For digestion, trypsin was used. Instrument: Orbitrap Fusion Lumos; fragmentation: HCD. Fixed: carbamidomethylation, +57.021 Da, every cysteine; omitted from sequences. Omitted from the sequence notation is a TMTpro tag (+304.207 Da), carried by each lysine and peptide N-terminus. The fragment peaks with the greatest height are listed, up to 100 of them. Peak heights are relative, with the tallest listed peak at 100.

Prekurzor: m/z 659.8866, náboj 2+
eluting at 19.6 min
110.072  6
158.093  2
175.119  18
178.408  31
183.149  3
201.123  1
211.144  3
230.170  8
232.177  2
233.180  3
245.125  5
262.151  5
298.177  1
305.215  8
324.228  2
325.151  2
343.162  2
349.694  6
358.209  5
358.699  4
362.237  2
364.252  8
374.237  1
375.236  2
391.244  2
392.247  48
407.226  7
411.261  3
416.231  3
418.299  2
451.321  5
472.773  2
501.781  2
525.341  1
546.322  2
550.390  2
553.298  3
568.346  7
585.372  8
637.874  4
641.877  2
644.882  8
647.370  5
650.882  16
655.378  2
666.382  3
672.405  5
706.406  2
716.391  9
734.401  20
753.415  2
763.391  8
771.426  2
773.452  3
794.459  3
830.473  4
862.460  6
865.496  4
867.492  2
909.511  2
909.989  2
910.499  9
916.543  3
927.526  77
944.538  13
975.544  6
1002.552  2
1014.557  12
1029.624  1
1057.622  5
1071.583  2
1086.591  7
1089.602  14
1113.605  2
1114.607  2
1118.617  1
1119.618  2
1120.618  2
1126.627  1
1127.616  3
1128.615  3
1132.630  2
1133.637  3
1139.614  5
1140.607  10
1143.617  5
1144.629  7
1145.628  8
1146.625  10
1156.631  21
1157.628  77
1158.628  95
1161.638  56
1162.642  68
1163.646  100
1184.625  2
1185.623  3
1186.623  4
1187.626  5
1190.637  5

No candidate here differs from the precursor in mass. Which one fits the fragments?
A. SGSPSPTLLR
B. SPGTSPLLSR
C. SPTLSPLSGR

Answer: B

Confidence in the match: 0.99
Peak labels: y1 = 175.119 | y2 = 262.151 | y3 = 375.236 | y5 = 585.372 | y6 = 672.405 | y7 = 773.452 | y8 = 830.473 | y9 = 927.526 | b1 = 392.247 | b3 = 546.322 | b4 = 647.370 | b5 = 734.401 | b7 = 944.538 | b8 = 1057.622 | y1-NH3 = 158.093 | y2-NH3 = 245.125 | y3-NH3 = 358.209 | y5-NH3 = 568.346 | y6-NH3 = 655.378 | y8-NH3²⁺ = 407.226 | y9-H2O = 909.511 | y9-NH3 = 910.499 | b5-H2O = 716.391 | a1 = 364.252 | a5 = 706.406 | a7 = 916.543 | a8 = 1029.624 | p-H2O²⁺ = 650.882 | SPL internal = 298.177 | PLL internal = 324.228 | PGTS internal = 343.162 | SPLL internal = 411.261 | PGTSPL internal = 553.298 | intact tag = 305.215